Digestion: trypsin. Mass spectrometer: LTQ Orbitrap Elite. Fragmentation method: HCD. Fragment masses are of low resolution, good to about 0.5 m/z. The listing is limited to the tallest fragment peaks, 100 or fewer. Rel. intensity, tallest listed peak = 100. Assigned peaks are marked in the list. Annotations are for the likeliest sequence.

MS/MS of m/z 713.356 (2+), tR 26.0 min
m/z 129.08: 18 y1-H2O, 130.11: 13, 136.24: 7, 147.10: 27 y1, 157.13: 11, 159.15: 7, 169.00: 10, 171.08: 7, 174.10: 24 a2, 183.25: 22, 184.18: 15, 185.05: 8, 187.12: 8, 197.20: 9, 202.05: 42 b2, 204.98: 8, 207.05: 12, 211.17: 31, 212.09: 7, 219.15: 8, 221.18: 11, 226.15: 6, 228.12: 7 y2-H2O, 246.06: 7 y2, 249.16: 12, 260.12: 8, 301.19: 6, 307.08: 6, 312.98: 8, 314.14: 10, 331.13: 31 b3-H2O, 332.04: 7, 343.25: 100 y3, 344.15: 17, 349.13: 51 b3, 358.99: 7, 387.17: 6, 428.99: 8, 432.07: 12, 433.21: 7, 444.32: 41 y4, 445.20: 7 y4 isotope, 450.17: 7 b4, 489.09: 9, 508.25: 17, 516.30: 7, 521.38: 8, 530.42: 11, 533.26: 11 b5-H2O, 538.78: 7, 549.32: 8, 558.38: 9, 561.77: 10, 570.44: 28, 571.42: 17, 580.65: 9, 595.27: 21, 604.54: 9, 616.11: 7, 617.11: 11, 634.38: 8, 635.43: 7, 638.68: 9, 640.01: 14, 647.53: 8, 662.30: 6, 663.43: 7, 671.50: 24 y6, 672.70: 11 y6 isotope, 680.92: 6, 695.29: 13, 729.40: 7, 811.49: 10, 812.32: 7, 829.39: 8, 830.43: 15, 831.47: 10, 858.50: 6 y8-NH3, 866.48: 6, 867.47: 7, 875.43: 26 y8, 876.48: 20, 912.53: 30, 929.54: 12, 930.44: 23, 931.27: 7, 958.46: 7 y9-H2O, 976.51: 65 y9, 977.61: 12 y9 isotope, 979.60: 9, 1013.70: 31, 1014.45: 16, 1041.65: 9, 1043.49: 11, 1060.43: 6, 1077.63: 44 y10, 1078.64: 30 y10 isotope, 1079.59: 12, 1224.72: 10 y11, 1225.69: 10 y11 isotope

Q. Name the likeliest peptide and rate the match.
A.
1) NSFTTGM[+15.9949]NITPVK	99%

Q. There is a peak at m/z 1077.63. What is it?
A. Identity of m/z 1077.63: y10 - the last 10 residues (TTGMNITPVK), charge 1+.

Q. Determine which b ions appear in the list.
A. b2, b3 and b4.

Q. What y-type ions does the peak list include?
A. y1, y2, y3, y4, y6, y8, y9, y10 and y11.